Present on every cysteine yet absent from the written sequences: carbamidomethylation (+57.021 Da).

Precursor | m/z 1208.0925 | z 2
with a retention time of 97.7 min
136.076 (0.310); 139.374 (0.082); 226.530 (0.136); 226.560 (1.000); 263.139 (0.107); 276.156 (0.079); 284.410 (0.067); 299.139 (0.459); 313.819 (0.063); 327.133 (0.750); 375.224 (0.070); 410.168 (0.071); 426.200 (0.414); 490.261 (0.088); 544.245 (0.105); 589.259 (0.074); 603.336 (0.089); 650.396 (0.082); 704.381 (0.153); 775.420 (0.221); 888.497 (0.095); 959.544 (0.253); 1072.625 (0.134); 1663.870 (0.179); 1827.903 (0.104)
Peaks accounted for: imm Y = 136.076 | int(YV) = 263.139 | y2 = 276.156 | a2 = 299.139 | b2 = 327.133 | y3 = 375.224 | b3 = 426.200 | b4 = 589.259 | y5 = 603.336 | y6 = 704.381 | y7 = 775.420 | y8 = 888.497 | y9 = 959.544 | y10 = 1072.625 | y16 = 1663.870
Best hit: YYVYYGAADNYIALATIDVEK - high
Theoretical neutral mass: 2414.1682 Da | Mass error: +0.9 ppm | Share of listed intensity explained: 65% | Bonds covered: 12 of 20 | Measured neutral mass: 2414.170 Da

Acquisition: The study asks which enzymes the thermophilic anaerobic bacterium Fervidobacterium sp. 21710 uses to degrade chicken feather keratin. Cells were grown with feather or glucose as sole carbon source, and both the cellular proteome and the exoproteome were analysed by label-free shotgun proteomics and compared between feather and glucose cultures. Experimental condition: organism: Fervidobacterium sp; strain: DSM 21710; genome: CP126500. Proteolysis was carried out with trypsin. Acquisition was done on Orbitrap Exploris 480.